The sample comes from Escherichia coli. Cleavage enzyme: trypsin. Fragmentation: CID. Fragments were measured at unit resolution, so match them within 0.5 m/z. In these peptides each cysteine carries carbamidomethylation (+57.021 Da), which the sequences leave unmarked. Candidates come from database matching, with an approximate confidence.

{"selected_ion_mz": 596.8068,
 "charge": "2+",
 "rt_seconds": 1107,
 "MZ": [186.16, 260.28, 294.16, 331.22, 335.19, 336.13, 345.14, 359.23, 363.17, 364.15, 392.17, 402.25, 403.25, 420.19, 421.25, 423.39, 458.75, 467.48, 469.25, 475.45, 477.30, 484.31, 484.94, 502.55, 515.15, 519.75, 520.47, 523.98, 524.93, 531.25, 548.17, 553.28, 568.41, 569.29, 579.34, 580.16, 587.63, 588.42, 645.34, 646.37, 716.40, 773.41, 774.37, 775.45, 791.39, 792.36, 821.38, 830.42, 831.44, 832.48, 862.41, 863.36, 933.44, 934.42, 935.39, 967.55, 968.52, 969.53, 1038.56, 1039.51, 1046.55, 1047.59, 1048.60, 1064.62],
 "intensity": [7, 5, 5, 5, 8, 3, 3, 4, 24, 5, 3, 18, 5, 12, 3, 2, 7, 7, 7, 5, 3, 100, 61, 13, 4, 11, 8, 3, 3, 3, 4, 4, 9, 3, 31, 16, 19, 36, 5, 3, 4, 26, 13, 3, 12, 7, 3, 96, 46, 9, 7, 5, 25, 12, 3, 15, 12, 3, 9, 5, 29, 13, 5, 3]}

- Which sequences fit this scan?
  GPAHGGANEAALK - very high, 99%

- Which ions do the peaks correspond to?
  - 260.28: y2
- 331.22: y3
- 335.19: a4
- 345.14: b4-H2O
- 363.17: b4
- 364.15: b4 isotope
- 392.17: a5
- 402.25: y4
- 403.25: y4 isotope
- 420.19: b5
- 421.25: b5 isotope
- 477.30: b6
- 484.31: y10^2
- 519.75: y11^2
- 548.17: b7
- 568.41: y12^2
- 587.63: precursor-H2O^2
- 716.40: y7
- 773.41: y8
- 791.39: b9
- 792.36: b9 isotope
- 830.42: y9
- 831.44: y9 isotope
- 862.41: b10
- 863.36: b10 isotope
- 933.44: b11
- 934.42: b11 isotope
- 967.55: y10
- 968.52: y10 isotope
- 1038.56: y11
- 1039.51: y11 isotope
- 1046.55: b12
- 1047.59: b12 isotope